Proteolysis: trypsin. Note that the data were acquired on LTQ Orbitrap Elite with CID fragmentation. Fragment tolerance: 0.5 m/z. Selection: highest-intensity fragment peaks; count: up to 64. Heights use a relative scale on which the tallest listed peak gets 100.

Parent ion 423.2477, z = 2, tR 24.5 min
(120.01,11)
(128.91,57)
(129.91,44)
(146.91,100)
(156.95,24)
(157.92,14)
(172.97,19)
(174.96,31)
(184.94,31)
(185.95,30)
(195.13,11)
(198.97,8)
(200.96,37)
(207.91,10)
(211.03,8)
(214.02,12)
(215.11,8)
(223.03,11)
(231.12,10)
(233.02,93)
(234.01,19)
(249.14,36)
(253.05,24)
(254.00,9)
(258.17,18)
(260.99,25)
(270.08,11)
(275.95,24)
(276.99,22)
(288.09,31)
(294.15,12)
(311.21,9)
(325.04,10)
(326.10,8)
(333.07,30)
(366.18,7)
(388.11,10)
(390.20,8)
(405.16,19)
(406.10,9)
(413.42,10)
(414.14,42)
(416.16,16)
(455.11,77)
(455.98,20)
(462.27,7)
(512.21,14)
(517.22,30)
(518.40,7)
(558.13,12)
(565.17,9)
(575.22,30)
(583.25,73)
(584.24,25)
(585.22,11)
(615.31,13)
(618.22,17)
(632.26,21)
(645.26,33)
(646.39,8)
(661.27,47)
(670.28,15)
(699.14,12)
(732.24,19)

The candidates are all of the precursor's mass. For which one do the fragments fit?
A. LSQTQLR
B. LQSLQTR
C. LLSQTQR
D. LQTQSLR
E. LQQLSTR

A
Matching b and y ions: 8 for A, 4 for B, 2 for C, 4 for D and 3 for E.

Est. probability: 0.99
Peak labels:
  414.14 prec-H2O++
  200.96 b2
  645.26 y5
  174.96 y1
  288.09 y2
  517.22 y4
  732.24 y6
  172.97 a2
  416.16 y3
  558.13 b5
  270.08 y2-H2O
  646.39 y5 13C
  518.40 y4 13C